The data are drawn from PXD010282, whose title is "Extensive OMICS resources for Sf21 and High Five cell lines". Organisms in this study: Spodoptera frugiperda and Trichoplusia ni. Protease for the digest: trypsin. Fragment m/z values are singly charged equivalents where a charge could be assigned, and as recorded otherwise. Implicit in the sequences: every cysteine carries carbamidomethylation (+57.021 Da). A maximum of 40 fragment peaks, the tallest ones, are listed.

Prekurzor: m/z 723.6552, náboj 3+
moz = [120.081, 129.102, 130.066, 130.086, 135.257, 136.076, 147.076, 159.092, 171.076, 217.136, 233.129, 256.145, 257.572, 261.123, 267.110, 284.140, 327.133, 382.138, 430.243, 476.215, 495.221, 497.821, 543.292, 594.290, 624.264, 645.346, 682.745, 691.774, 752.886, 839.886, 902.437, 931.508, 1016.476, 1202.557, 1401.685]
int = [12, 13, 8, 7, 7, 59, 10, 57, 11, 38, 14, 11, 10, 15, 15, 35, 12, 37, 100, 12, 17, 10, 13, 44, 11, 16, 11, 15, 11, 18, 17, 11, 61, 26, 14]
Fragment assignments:
y_3: 430.243
y_7: 902.437
y_8: 1016.476
y_9: 1202.557
y_1-H2O: 129.102
y_1-NH3: 130.086
a_2: 147.076
int(PY-CO): 233.129
int(PW-CO): 256.145
int(PY): 261.123
int(PW): 284.140
int(PYSQ): 476.215
imm. Y: 136.076
imm. W: 159.092
Proposed sequence: SSTSEPYSQWNEQSQPWK
Probability correct: 0.90
Modifications: none
Mass error: -0.4 ppm
Matched intensity: 56%
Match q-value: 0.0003
Protein: Uncharacterized protein LOC113503941 (LOC113503941, A0A7E5WNH2)
Location: 205-222
Organism: Trichoplusia ni
Neutral mass: 2167.944 Da